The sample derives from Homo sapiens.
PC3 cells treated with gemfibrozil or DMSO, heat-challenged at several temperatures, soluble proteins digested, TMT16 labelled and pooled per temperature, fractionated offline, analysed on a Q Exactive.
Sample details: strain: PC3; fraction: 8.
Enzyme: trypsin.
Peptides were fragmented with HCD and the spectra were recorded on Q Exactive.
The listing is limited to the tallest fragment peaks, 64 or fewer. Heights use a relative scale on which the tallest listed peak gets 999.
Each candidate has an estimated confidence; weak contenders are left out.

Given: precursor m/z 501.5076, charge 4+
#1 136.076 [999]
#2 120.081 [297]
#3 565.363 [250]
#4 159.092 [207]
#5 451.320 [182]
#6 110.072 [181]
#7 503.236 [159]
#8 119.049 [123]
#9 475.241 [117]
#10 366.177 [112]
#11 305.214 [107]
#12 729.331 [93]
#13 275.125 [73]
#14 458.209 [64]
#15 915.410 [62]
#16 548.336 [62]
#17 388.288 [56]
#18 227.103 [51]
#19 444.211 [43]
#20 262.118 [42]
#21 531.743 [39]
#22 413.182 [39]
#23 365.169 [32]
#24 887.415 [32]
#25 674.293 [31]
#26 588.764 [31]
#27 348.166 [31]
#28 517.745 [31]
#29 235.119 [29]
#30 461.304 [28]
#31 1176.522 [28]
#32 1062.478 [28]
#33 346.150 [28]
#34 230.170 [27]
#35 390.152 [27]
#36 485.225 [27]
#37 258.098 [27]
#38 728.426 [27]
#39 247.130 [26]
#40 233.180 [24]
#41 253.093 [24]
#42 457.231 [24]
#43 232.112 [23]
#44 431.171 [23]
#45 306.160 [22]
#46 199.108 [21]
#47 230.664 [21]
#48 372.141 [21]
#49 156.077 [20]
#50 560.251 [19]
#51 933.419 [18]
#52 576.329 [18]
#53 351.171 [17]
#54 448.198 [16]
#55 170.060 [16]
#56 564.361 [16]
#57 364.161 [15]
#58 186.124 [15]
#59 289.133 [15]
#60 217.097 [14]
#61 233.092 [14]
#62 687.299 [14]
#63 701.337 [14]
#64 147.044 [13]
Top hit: LDHHPEWFNVYNK[+304.2071]
Estimated confidence: 99%
Formula: C88[13C]7H132N22[15N]2O24; Theoretical neutral mass: 2002.0022 Da; Error: -0.4 ppm; Share of listed intensity explained: 84%; Bonds covered: 9 of 12; Observed mass: 2002.001 Da; Order not shown by the fragments: L1-H3, P5-E6
Matched peaks:
#1 136.076 [999] immonium Y
#2 120.081 [297] immonium F
#3 565.363 [250] y2
#4 159.092 [207] immonium W
#5 451.320 [182] y1
#6 110.072 [181] immonium H
#7 503.236 [159] b4
#8 119.049 [123] ?
#9 475.241 [117] a4
#10 366.177 [112] b3
#11 305.214 [107] whole tag
#12 729.331 [93] b6
#13 275.125 [73] internal HH
#14 458.209 [64] b7²⁺
#15 915.410 [62] b7
#16 548.336 [62] y2-NH3
#17 388.288 [56] ?
#18 227.103 [51] internal PE
#19 444.211 [43] ?
#20 262.118 [42] internal FN
#21 531.743 [39] b8²⁺
#22 413.182 [39] internal PEW
#23 365.169 [32] b6²⁺
#24 887.415 [32] a7
#25 674.293 [31] internal PEWFN
#26 588.764 [31] b9²⁺
#27 348.166 [31] b3-H2O
#28 517.745 [31] ?
#29 235.119 [29] internal HP
#30 461.304 [28] ?
#31 1176.522 [28] b9
#32 1062.478 [28] b8
#33 346.150 [28] internal HPE-H2O
#34 230.170 [27] ?
#35 390.152 [27] internal DHH
#36 485.225 [27] b4-H2O
#37 258.098 [27] ?
#38 728.426 [27] y3
#39 247.130 [26] internal HH-CO
#40 233.180 [24] ?
#41 253.093 [24] internal DH
#42 457.231 [24] ?
#43 232.112 [23] ?
#44 431.171 [23] ?
#45 306.160 [22] ?
#46 199.108 [21] internal PE-CO
#47 230.664 [21] ?
#48 372.141 [21] ?
#49 156.077 [20] ?
#50 560.251 [19] internal PEWF
#51 933.419 [18] ?
#52 576.329 [18] ?
#53 351.171 [17] ?
#54 448.198 [16] internal WFN
#55 170.060 [16] ?
#56 564.361 [16] ?
#57 364.161 [15] internal HPE
#58 186.124 [15] ?
#59 289.133 [15] ?
#60 217.097 [14] ?
#61 233.092 [14] ?
#62 687.299 [14] ?
#63 701.337 [14] a6
#64 147.044 [13] ?